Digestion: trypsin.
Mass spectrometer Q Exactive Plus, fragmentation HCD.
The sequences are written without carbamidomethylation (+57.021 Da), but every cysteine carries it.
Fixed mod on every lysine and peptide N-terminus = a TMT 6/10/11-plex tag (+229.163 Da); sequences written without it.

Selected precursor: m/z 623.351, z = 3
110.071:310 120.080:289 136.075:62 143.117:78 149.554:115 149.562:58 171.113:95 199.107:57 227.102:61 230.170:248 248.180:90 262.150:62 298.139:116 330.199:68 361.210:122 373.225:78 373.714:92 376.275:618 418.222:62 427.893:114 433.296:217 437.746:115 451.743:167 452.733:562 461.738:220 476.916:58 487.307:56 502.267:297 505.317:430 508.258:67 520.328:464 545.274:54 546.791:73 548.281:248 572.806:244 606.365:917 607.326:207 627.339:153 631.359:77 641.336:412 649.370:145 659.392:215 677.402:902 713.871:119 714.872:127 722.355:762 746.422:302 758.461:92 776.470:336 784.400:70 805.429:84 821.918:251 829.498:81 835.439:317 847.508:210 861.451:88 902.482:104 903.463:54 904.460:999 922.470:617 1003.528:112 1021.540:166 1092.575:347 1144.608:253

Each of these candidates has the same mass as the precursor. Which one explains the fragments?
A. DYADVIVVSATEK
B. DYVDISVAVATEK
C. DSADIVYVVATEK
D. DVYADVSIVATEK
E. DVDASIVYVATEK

The answer is B. Matched b and y ions per candidate: 5 for A, 14 for B, 6 for C, 8 for D and 6 for E.

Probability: 99%
Peaks accounted for:
904.460 b6-H2O
606.365 y3
677.402 y4
722.355 b4
376.275 y1
922.470 b6
505.317 y2
1092.575 b8
776.470 y5
835.439 b5
230.170 whole tag
659.392 y4-H2O
847.508 y6
607.326 b3
1021.540 b7
1003.528 b7-H2O
171.113 VA internal
758.461 y5-H2O
829.498 y6-H2O
143.117 VA-CO internal
631.359 y10²⁺
330.199 y4-H2O²⁺
508.258 b2
136.075 imm(Y)
487.307 y2-H2O